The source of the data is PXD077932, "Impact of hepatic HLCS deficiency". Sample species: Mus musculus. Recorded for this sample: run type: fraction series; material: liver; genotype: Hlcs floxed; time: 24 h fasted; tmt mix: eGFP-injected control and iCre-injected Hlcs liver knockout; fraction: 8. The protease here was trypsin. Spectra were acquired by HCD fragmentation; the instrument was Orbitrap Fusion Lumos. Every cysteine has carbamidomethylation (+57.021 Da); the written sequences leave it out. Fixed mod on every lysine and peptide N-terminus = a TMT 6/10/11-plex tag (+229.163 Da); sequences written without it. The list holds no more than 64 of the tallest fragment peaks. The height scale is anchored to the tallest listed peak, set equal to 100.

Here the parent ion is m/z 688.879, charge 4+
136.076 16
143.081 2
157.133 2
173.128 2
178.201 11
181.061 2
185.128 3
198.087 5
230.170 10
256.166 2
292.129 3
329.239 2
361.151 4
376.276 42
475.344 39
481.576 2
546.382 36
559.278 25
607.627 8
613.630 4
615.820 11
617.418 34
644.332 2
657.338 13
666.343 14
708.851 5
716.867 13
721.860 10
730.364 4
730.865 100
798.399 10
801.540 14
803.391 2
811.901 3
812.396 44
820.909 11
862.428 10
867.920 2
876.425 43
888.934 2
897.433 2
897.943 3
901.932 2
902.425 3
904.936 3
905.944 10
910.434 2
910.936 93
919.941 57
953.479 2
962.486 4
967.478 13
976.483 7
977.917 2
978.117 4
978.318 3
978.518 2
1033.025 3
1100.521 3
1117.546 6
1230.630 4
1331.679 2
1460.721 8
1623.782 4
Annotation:
376.28 y1
475.34 y2
546.38 y3
617.42 y4
801.54 y6
329.24 b1
1117.55 b7
559.28 b7^2+
1230.63 b8
615.82 b8^2+
1331.68 b9
666.34 b9^2+
1460.72 b10
730.87 b10^2+
1623.78 b11
812.40 b11^2+
876.43 b12^2+
919.94 b13^2+
976.48 b14^2+
1033.03 b15^2+
1100.52 b7-NH3
657.34 b9-H2O^2+
721.86 b10-H2O^2+
803.39 b11-H2O^2+
867.92 b12-NH3^2+
910.94 b13-H2O^2+
967.48 b14-H2O^2+
143.08 internal AA
157.13 internal LA-CO
185.13 internal LA
256.17 internal LAA
292.13 internal YQ
136.08 immonium Y
230.17 whole tag
ID: VWSRDEDITEYQSILAAAVK [0.99]
Modifications: only the fixed ones | Calculated mass: 2751.4849 Da | Taxon: Mus musculus | Order not fixed by the main ion series: W2-D7